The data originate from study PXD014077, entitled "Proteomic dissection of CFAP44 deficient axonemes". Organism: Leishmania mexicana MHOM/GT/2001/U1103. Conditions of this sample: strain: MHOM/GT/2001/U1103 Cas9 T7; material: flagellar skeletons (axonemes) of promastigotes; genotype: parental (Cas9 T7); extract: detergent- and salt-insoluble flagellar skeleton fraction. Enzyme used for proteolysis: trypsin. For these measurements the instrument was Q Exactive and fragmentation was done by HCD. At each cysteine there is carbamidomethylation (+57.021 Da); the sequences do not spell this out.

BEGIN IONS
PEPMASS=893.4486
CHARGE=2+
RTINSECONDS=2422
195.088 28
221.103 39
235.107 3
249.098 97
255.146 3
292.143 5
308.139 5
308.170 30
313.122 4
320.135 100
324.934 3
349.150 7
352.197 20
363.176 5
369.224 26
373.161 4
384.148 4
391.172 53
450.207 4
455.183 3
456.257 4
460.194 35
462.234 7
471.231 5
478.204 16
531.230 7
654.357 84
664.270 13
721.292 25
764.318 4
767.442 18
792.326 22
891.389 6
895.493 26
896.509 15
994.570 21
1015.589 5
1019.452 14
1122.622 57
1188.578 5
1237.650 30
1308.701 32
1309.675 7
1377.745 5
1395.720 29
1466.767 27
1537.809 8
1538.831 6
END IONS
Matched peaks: b3 320.135, b2 249.098, y6 654.357, y11 1122.622, b4 391.172, a2 221.103, b5-H2O 460.194, y13 1308.701, y12 1237.650, y14 1395.720, y15 1466.767, y8 895.493, y3 369.224, b8 721.292, b9 792.326, y9 994.570, y3-NH3 352.197, y7 767.442, b5 478.204, b11 1019.452, b7 664.270, y16 1537.809, b6-H2O 531.230, b10 891.389, a4 363.176, a3 292.143, a5 450.207, y4 456.257, b4-H2O 373.161, y2-NH3 255.146
Top hit: [-17.0265]-QHAASADGAVQLPTSPPR
Certainty: confident, 99%
Also possible: none in contention
Chemical formula: C76H120N24O26
Calculated monoisotopic mass: 1784.8806 Da
Mass error: +1.2 ppm
Explained intensity: 85%
Organism: Leishmania mexicana